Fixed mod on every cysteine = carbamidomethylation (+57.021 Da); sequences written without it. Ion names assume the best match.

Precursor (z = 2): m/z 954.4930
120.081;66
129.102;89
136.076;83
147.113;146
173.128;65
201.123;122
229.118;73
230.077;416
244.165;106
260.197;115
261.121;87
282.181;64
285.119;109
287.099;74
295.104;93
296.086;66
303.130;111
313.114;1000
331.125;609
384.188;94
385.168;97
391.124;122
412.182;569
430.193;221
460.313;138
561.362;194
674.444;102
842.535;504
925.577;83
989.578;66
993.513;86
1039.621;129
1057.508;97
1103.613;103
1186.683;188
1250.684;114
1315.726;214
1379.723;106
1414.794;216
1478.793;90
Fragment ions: b3-H2O at 313.11 | b3 at 331.13 | b4-H2O at 412.18 | y8 at 842.54 | b2 at 230.08 | b4 at 430.19 | y13-CH4SO at 1414.79 | y12-CH4SO at 1315.73 | y5 at 561.36 | y11-CH4SO at 1186.68 | y1 at 147.11 | y4 at 460.31 | y10-CH4SO at 1039.62 | internal TV at 201.12 | y2 at 260.20 | y11 at 1250.68 | a3 at 303.13 | y12 at 1379.72 | y10 at 1103.61 | y6 at 674.44 | y13 at 1478.79 | y1-H2O at 129.10 | y9-CH4SO at 925.58 | internal VE at 229.12 | imm. F at 120.08 | y9 at 989.58 | internal TV-CO at 173.13 | internal PAL at 282.18
Best hit: DNTVVEFNM(ox)PALTSLLK (secure)
Theoretical neutral mass: 1906.9710 Da; Error: +0.2 ppm; Cleavages seen: 13 of 16; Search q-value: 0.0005; Observed mass: 1906.971 Da

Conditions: Organisms in this study: Spodoptera frugiperda and Trichoplusia ni. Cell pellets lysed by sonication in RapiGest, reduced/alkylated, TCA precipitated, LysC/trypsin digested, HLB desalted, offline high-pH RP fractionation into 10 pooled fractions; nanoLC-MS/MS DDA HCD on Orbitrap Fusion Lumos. The sample: strain: Sf21; material: cells; extract: tryptic peptides, high pH reversed-phase prefractionated; method: MaxQuant Andromeda peak list, HCD FTMS. The protease here was trypsin. The software merged each recognised isotope cluster into one peak at charge 1.